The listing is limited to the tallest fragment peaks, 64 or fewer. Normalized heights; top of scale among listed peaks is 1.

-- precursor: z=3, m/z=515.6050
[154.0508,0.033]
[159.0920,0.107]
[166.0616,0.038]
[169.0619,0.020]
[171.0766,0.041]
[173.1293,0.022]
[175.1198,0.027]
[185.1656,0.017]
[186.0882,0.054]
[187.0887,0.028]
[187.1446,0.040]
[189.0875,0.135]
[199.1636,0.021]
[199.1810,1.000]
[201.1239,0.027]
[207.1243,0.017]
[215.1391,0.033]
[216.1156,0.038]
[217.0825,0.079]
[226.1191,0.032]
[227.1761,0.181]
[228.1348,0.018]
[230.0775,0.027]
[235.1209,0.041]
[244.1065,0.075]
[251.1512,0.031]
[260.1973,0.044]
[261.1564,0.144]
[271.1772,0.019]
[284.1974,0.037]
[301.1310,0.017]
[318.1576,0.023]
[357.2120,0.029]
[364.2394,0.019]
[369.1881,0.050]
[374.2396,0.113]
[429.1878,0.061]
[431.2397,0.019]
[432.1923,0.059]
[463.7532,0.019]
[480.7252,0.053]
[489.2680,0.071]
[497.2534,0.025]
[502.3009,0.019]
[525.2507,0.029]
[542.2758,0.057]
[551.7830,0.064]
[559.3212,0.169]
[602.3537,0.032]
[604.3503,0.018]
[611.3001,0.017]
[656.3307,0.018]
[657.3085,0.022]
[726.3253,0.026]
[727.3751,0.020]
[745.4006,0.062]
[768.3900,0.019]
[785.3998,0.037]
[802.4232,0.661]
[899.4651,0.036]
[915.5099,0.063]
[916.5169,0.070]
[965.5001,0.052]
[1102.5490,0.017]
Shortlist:
  SELLHSEFIN(deam)NIK	90%
Mods: deamidation on N10; Chemical formula: C69H109N17O23; Calculated monoisotopic mass: 1543.7882 Da; Precursor mass error: +3.2 ppm; Backbone bonds with an ion: 7 of 12
Identified fragments:
m/z 189.0875: a2
m/z 217.0825: b2
m/z 260.1973: y2
m/z 357.2120: y3-NH3
m/z 374.2396: y3
m/z 489.2680: y4
m/z 551.7830: y9²⁺
m/z 602.3537: y5
m/z 965.5001: y8
m/z 1102.5490: y9

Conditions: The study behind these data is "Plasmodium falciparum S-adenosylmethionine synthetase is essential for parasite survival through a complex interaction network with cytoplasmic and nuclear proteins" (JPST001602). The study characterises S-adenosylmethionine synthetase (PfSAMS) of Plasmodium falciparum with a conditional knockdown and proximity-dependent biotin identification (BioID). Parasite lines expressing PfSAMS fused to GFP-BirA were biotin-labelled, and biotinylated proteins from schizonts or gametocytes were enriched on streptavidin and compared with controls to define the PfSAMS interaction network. Experimental condition: organism: Plasmodium falciparum; strain: NF54; extract: streptavidin pull-down of biotinylated proteins; method: nanoLC-MS/MS Orbitrap Exploris 480 DDA positive mode. Proteolytic enzyme: trypsin. Peptide fragmentation: HCD.